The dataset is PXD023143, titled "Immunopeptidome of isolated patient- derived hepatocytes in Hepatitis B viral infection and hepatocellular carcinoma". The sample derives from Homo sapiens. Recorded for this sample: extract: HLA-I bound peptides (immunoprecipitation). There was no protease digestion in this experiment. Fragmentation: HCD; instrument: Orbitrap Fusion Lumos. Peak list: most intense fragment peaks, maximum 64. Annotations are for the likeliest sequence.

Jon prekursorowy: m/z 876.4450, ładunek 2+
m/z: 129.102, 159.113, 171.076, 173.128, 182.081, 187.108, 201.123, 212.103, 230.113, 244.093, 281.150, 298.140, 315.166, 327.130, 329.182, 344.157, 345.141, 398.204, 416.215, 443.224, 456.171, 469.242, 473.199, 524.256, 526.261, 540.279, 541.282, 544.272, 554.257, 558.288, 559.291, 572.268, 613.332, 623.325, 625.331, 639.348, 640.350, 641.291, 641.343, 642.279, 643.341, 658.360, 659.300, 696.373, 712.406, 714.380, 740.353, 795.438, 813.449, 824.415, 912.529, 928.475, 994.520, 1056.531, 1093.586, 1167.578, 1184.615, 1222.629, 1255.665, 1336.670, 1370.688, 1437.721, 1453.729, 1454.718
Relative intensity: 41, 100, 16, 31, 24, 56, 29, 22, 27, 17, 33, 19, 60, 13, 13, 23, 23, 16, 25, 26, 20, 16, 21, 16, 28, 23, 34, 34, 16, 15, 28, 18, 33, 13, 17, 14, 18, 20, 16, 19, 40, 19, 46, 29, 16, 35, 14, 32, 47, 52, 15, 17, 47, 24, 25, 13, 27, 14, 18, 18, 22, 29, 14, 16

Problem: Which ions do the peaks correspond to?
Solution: 159.113 = a2, 173.128 = internal TV-CO, 182.081 = y1, 187.108 = b2, 201.123 = internal TV, 212.103 = internal QT-H2O, 230.113 = internal QT, 244.093 = internal NE, 281.150 = y2, 298.140 = b3-NH3, 315.166 = b3, 327.130 = internal TNE-H2O, 329.182 = internal VQT, 344.157 = internal QTN, 345.141 = internal TNE, 398.204 = b4-H2O, 416.215 = b4, 443.224 = internal VQTN, 473.199 = internal QTNE, 641.291 = b6-H2O, 642.279 = b6-NH3, 659.300 = b6, 740.353 = b7-H2O, 824.415 = y7, 928.475 = b9, 994.520 = y9, 1093.586 = y10, 1222.629 = y11, 1255.665 = b12, 1336.670 = y12, 1370.688 = b13, 1437.721 = y13, 1453.729 = b14-H2O, 1454.718 = b14-NH3

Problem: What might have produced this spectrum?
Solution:
1. SVQTNEVGLKQADTVY: 0.99